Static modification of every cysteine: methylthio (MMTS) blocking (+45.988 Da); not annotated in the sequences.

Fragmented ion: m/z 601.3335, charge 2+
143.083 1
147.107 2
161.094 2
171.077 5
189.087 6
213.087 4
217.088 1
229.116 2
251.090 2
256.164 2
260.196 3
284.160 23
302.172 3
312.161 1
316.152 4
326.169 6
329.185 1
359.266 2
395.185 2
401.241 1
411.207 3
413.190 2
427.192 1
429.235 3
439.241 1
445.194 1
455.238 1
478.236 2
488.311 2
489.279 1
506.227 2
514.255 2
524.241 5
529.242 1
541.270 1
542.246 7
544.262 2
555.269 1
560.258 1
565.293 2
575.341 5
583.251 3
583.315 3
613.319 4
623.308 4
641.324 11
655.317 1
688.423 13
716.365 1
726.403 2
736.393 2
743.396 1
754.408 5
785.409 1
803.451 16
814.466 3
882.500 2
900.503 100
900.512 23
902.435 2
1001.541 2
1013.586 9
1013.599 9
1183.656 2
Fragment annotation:
y2: 260.196
y3: 359.266
y4: 488.311
y5: 575.341
y6: 688.423
y7: 803.451
y8: 900.503
y9: 1013.586
b2: 189.087
b3: 302.172
b5: 514.255
y8-H2O: 882.500
b2-H2O: 171.077
b3-H2O: 284.160
a2: 161.094
int(PD): 213.087
int(DLS): 316.152
int(LPD): 326.169
int(LSEV): 429.235
int(DLSE): 445.194
int(PDLSE): 542.246
Call: STLPDLSEVIK
ID confidence: 99%
Not ruled out: none
Intensity explained: 64%
Stretches of unproven order: S1-T2, I10-K11

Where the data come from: Cleaved with trypsin. Acquisition was done on TripleTOF 5600.